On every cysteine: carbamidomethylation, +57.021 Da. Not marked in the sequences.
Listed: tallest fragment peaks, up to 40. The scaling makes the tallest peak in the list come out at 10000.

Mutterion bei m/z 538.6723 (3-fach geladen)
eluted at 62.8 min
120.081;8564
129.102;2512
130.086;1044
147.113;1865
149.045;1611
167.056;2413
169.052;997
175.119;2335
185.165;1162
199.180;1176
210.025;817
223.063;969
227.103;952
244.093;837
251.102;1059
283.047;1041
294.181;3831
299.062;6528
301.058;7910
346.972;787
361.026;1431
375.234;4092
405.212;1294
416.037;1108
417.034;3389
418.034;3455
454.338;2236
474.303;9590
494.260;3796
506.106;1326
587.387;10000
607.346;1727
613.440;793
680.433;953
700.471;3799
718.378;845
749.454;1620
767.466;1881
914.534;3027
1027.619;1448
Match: KVLLPESFLIVTVR [0.99]
Modifications: none | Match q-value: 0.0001 | Taxon: Homo sapiens | Neutral mass: 1612.995 Da | Residues the ladder does not order: K1-L4, P5-E6, T12-V13
Peaks accounted for:
y1: 175.12
y3: 375.23
y4: 474.30
y5: 587.39
y6: 700.47
b4: 454.34
b6: 680.43
b7: 767.47
b8: 914.53
b9: 1027.62
b7-H2O: 749.45
int PE: 227.10
imm F: 120.08

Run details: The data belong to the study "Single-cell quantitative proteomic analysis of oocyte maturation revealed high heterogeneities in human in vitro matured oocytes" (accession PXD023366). The sample originates from Homo sapiens. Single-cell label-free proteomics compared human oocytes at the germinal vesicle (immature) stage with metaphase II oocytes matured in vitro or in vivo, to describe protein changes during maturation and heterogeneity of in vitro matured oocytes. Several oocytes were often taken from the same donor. The sample: material: oocyte (single cell); time: metaphase II; treatment: in vitro maturation. Proteins were proteolysed with trypsin. MS instrument: Q Exactive HF | fragmentation: HCD.